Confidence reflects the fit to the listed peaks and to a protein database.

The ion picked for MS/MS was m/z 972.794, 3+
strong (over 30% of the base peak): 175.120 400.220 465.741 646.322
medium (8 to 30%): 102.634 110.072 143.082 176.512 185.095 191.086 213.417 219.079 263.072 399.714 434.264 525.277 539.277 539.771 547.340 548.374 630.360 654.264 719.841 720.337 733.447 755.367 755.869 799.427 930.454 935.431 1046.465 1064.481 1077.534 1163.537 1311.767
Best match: [TMTpro]-ELHDMFVDM[Oxidation]AMLVESQGEMIDR
P(correct): 95%
Other possibilities: none in contention
Modified residues: a TMTpro tag on the N-terminus and oxidation on M9; Formula: C117[13C]7H199N29[15N]2O41S4; Theoretical neutral mass: 2915.3498 Da; Share of listed intensity explained: 77%; Cleavages seen: 13 of 21; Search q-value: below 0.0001; Organism: Mus musculus; Order taken from the database: H3-D4, V7-D8, M11-L12, S15-Q16, G17-D21
Labelled peaks: 400.220 -> b4++, 465.741 -> b5++, 646.322 -> b8++, 175.120 -> y1, 539.277 -> b6++, 110.072 -> imm. H, 1064.481 -> y9, 720.337 -> y6, 1163.537 -> y10, 935.431 -> y8, 755.869 -> b10++ isotope, 547.340 -> b2, 755.367 -> b10++, 434.264 -> b1, 719.841 -> b9++, 799.427 -> b4, 191.086 -> internal M[Oxidation]A-CO, 1077.534 -> b6, 263.072 -> internal DM[Oxidation], 219.079 -> internal M[Oxidation]A, 930.454 -> b5, 1046.465 -> y9-H2O

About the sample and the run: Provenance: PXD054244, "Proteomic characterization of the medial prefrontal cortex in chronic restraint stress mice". Origin (species): Mus musculus. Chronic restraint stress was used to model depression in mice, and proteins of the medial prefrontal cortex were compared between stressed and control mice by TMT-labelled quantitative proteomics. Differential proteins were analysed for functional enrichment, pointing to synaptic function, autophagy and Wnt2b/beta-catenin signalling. Sample conditions: material: medial prefrontal cortex. Protease: trypsin. Instrument | Orbitrap Fusion Lumos.